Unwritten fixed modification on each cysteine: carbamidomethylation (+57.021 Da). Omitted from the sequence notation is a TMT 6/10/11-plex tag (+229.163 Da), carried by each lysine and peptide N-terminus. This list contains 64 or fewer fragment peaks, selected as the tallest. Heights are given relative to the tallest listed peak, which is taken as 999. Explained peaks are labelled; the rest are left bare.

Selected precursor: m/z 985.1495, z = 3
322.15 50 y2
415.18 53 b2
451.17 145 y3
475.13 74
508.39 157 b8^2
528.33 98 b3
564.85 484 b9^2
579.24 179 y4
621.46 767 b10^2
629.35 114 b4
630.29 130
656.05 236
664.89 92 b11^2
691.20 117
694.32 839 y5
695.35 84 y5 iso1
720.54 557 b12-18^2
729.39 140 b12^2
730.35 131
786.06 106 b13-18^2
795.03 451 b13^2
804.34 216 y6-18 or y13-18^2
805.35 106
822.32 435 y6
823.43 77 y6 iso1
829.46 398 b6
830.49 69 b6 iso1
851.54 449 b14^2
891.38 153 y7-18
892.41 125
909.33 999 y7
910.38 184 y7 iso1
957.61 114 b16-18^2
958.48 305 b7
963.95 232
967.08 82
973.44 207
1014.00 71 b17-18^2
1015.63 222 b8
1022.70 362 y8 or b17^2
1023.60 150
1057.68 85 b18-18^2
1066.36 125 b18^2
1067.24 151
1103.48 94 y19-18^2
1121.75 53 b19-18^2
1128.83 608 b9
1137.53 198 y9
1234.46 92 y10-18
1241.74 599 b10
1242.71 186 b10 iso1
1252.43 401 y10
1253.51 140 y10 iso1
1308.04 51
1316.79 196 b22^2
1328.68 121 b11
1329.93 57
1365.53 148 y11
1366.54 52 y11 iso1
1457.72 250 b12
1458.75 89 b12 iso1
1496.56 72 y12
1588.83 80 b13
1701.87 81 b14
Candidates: {"GQLTTVEGLLSEMIDDLSQDQEM[Oxidation]R": "99%"}
Modifications: oxidation on M23 | Molecular formula: C119[13C]4H206N31[15N]O47S2 | Mass error: +0.3 ppm | Explained intensity: 87% | Cleavages seen: 19 of 23 | Species: Saccharomyces cerevisiae | Order not fixed by the main ion series: G1-Q2, T5-V6, D16-L17, M23-R24

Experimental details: The sample comes from Saccharomyces cerevisiae. The sample: run type: fraction series; method: TMT 2-plex, multinotch SPS-MS3, Orbitrap Fusion; fraction: super-fraction 3. Fragment masses are of low resolution, good to about 0.5 m/z.